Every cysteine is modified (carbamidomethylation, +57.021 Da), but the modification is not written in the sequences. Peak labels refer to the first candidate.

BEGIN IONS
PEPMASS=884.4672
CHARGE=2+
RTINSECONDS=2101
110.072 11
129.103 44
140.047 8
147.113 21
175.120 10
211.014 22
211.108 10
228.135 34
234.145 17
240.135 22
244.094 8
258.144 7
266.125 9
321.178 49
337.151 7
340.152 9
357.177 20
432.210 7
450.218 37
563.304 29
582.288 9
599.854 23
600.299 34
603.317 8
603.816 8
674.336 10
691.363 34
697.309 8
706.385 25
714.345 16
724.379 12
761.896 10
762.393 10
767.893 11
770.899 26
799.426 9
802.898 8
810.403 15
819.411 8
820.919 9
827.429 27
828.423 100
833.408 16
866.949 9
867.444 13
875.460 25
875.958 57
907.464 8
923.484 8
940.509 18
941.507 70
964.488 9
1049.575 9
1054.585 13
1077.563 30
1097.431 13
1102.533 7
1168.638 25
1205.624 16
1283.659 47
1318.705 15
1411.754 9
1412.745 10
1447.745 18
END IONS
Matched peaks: 147.113 y1 +K; 234.145 y2 +S; 321.178 y3 +S; 450.218 y4 +E; 563.304 y5 +L; 691.363 y6 +Q; 828.423 y7 +H; 941.507 y8 +I; 1054.585 y9 +I; 1168.638 y10 +N; 1283.659 y11 +D; 1411.754 y12 +K; 706.385 y12^2+; 770.899 y13^2+ +E; 228.135 b2 +LN; 357.177 b3 +E; 600.299 b5 +KD; 714.345 b6 +N; 827.429 b7 +I; 940.509 b8 +I; 1077.563 b9 +H; 1205.624 b10 +Q; 603.317 b10^2+; 1318.705 b11 +L; 1447.745 b12 +E; 724.379 b12^2+; 767.893 b13^2+ +S; 129.103 y1-H2O; 432.210 y4-H2O; 674.336 y6-NH3; 761.896 y13-H2O^2+; 762.393 y13-NH3^2+; 819.411 y14-NH3^2+; 211.108 b2-NH3; 340.152 b3-NH3; 582.288 b5-H2O; 697.309 b6-NH3; 810.403 b7-NH3; 923.484 b8-NH3; 802.898 b14-NH3^2+; 799.426 a7; 1049.575 a9; 875.460 parent-H2O^2+; 875.958 parent-NH3^2+; 240.135 internal EK-H2O; 244.094 internal NE; 258.144 internal EK; 266.125 internal HQ; 110.072 H immonium; 603.816 b10^2+ isotope
Peptide call: LNEKDNIIHQLESSK - very high, 99%
Formula: C75H126N22O27
Calculated monoisotopic mass: 1766.9163 Da
Precursor mass error: +2.0 ppm
Measured neutral mass: 1766.920 Da
Order not fixed by the main ion series: L1-N2

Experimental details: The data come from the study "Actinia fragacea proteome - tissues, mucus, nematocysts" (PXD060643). The origin of the sample is Actinia fragacea. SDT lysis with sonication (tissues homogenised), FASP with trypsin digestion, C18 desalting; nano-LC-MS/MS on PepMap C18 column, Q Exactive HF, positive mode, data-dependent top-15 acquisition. The sample: extract: SDT buffer protein extract, trypsin digest. Proteins were digested with trypsin. Tandem mass spectra were obtained on Q Exactive HF by means of HCD fragmentation.